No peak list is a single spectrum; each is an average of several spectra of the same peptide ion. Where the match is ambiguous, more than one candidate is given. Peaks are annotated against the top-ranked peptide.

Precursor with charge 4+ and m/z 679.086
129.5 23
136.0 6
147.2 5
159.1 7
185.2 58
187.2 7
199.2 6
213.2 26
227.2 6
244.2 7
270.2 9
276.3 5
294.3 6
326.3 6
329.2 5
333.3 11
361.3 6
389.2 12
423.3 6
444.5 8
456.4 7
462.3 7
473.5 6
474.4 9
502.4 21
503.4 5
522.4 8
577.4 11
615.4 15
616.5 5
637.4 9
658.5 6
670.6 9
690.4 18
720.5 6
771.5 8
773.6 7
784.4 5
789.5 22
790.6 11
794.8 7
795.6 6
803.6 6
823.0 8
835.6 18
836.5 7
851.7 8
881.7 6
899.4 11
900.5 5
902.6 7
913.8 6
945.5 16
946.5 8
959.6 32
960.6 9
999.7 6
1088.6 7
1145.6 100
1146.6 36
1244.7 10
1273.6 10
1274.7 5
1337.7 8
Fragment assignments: [(147.2, "y1"), (276.3, "y2"), (361.3, "a4"), (389.2, "b4"), (423.3, "y3"), (473.5, "b10^2"), (474.4, "a5"), (502.4, "b5"), (503.4, "b5 M+1"), (522.4, "y4"), (615.4, "b6"), (616.5, "b6 M+1"), (637.4, "y5"), (773.6, "b8"), (784.4, "y6"), (835.6, "y14^2"), (851.7, "b17^2"), (899.4, "y7"), (900.5, "y7 M+1"), (913.8, "y16^2"), (945.5, "b10"), (946.5, "b10 M+1"), (999.7, "y18^2"), (1145.6, "b22^2"), (1337.7, "y11")]
Proposed sequence: PGPHLITGN[Deamidated]GVGFKPDILDM[Oxidation]DVM[Oxidation]EK
Confidence: 0.99
PTMs: deamidation on N9, oxidation on M20 and oxidation on M23; Intensity explained: 41%; Stretches of unproven order: P1-H4, G12-K14, P15-I17

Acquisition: The sample comes from Zea mays. Fragmented by HCD. MS2 resolution: low (0.5 m/z tolerance).